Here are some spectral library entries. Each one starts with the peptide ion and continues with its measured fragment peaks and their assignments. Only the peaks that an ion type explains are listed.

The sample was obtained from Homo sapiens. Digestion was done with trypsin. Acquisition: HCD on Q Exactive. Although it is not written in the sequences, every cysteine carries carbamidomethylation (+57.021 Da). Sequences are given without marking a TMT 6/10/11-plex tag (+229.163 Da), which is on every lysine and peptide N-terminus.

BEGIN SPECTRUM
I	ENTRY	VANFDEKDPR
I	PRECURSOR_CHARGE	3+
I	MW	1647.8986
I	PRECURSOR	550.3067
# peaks
102.055; I=3 = immonium E
112.087; I=4 = immonium R-NH3
158.093; I=5 = y1-NH3
175.119; I=33 = y1
230.170; I=33 = cleaved tag
254.160; I=4 = y2-H2O
255.145; I=9 = y2-NH3
272.172; I=100 = y2
301.243; I=7 = a1
329.238; I=10 = b1
400.275; I=5 = b2
514.320; I=5 = b3
602.336; I=8 = internal DEK
631.861; I=4 = b7 2+
689.373; I=37 = b8 2+
776.411; I=8 = b5
END SPECTRUM
ID confidence: almost certain

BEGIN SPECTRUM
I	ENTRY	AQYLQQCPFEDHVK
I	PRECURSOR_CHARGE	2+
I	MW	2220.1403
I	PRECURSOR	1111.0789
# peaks
110.072; I=22 = immonium H
230.171; I=73 = cleaved tag
273.213; I=15 = a1
301.208; I=44 = b1
376.276; I=84 = y1
401.271; I=17 = a2
429.267; I=63 = b2
475.346; I=43 = y2
564.337; I=32 = a3
592.331; I=78 = b3
612.405; I=100 = y3
705.414; I=63 = b4
727.428; I=23 = y4
833.474; I=52 = b5
961.531; I=45 = b6
1093.569; I=19 = a7
1100.598; I=52 = y7
1121.566; I=30 = b7
1260.622; I=18 = y8
1609.748; I=24 = b11
END SPECTRUM
ID confidence: almost certain